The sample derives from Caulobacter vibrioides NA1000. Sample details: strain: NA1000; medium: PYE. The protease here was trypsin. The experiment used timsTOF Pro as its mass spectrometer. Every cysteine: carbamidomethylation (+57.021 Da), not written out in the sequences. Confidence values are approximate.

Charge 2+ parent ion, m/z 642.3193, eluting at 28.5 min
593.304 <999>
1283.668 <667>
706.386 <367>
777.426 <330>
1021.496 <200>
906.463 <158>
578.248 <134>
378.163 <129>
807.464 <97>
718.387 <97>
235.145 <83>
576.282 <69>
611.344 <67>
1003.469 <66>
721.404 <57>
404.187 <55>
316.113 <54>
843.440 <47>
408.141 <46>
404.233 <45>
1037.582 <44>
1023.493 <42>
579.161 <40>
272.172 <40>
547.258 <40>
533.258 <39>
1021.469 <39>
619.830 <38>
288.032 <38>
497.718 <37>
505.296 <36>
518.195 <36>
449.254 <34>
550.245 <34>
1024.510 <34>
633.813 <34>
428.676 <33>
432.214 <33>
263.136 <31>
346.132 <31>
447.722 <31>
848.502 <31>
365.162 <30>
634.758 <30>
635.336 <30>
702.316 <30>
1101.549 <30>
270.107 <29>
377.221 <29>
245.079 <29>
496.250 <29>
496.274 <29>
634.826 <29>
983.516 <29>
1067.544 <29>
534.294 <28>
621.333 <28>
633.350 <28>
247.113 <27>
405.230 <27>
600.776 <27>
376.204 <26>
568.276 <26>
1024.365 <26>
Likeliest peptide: YVDEALPSYAR, probability 99%
Modifications: none; Calculated monoisotopic mass: 1282.6194 Da; Explained intensity: 52%; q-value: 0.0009; Protein: Very-long-chain acyl-CoA synthetase (CCNA_02384, A0A0H3CAI6); Location: 522-532
Fragment matches:
235.145	a2
263.136	b2
316.113	internal DEA
378.163	b3
496.250	y4
550.245	a5
576.282	y5-NH3
578.248	b5
593.304	y5
633.813	precursor-NH3^2+
706.386	y6
777.426	y7
906.463	y8
1003.469	y9-H2O
1021.496	y9